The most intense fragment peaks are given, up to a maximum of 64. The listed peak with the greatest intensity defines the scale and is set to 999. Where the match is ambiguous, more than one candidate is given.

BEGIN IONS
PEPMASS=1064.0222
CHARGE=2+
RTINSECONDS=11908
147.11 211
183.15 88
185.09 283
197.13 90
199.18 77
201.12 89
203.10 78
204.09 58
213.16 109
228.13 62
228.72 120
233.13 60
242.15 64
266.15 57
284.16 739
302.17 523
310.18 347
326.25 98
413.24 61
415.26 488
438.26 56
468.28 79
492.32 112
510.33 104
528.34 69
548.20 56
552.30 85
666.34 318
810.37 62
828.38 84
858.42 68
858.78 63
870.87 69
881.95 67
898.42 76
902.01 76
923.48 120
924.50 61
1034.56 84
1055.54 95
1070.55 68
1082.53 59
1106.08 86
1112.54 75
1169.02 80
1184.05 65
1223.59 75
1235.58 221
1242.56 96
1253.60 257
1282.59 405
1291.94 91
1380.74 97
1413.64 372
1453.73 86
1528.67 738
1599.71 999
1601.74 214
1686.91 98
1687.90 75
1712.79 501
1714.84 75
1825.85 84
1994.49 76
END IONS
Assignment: TTVLLADMN[Ammonia-loss]DFGTVNEIYK
Confidence in the match: likely, 75%
Not ruled out: none close
Observed mass: 2126.030 Da
Peak assignments: 147.11 y1, 185.09 b2-H2O, 201.12 int(TV), 203.10 b2, 213.16 int(VL), 284.16 b3-H2O, 302.17 b3, 310.18 y2, 326.25 int(VLL), 413.24 int(LLAD), 415.26 b4, 510.33 b5-H2O, 528.34 b5, 552.30 y4, 666.34 y5, 923.48 y8, 1070.55 y9, 1282.59 y11, 1413.64 y12, 1528.67 y13, 1599.71 y14, 1712.79 y15, 1825.85 y16

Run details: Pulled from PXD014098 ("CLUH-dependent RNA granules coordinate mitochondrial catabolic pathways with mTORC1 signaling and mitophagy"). Sample organism: Mus musculus. Sample details: material: primary hepatocytes; genotype: liver-specific Cluh knockout. Protein cleavage by trypsin. Fragmentation: HCD; instrument: Q Exactive.